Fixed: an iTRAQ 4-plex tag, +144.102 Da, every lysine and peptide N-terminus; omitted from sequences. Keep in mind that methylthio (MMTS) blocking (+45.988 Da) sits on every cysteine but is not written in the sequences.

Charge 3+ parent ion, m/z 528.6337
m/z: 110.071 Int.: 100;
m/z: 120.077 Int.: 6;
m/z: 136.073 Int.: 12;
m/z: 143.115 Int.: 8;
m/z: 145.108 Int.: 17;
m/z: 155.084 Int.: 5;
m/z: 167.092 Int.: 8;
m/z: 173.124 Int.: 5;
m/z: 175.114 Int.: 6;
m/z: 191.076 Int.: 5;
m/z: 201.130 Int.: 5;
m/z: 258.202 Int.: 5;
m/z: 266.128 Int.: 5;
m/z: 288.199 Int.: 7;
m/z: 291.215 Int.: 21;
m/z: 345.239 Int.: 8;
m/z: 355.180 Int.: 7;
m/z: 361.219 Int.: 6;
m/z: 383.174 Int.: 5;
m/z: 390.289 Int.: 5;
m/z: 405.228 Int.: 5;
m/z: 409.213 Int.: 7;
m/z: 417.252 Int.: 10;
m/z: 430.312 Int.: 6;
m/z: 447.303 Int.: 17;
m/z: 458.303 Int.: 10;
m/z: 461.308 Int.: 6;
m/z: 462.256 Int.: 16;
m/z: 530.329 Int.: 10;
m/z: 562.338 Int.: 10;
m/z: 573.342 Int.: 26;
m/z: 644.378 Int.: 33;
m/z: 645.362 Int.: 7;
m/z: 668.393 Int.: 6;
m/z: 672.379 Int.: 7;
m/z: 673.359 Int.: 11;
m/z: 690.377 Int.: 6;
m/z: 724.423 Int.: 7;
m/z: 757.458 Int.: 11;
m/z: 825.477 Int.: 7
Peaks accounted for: 288.199 [y2 +LR]; 417.252 [y3 +E]; 530.329 [y4 +L]; 724.423 [y6 +GH]; 405.228 [b2 +IM(ox)]; 462.256 [b3 +G]; 672.379 [b5 +PI]; 110.071 [imm(H)]; 145.108 [tag ion]
Top candidate: IM(ox)GPISTGHLELR
Estimated probability: 0.98
Competing matches: none
Elemental formula: C66[13C]3H118N19[15N]O20S
Intensity explained: 39%
Bond coverage: 7 of 12
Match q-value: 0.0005
Organism: Corchorus olitorius
Residues whose order the peaks leave open: I1-M2, P4-I5, S6-T7, G8-H9, L12-R13

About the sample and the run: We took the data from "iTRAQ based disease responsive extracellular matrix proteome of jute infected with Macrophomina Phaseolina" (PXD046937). The sample comes from Corchorus olitorius. The sample: run type: fraction series; material: seedling extracellular matrix; extract: CaCl2-extracted cell wall proteins; itraq mix: uninfected control (114), Macrophomina phaseolina infected 24 h (115), 48 h (116), 96 h (117); fraction: SCX fraction 3. Proteins were digested with trypsin. Acquisition instrument: TripleTOF 6600.